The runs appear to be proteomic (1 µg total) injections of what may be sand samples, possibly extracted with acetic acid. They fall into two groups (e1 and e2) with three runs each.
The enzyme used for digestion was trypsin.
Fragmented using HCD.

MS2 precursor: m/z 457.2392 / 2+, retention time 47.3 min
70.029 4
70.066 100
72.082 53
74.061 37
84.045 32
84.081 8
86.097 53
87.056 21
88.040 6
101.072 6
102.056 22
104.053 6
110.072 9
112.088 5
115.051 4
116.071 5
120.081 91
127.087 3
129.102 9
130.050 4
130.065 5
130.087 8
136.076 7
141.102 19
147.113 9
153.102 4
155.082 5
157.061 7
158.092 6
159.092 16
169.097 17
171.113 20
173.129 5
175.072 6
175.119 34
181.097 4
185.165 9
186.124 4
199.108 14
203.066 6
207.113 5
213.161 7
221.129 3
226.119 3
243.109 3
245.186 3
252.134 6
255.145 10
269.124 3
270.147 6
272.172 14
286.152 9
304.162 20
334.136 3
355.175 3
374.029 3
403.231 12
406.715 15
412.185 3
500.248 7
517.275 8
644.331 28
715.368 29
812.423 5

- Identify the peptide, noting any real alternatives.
  TPAWWPR - very strong, 99%

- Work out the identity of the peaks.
  175.119: y1+
272.172: y2+
644.331: y4+
715.368: y5+
812.423: y6+
406.715: y6++
199.108: b2+
270.147: b3+
158.092: y1-NH3+
255.145: y2-NH3+
181.097: b2-H2O+
252.134: b3-H2O+
74.061: a1+
171.113: a2+
355.175: internal PAW
70.066: imm(P)
112.088: imm(R-NH3)
159.092: imm(W)

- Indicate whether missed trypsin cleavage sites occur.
  None were missed.

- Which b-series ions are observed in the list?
  b2 and b3.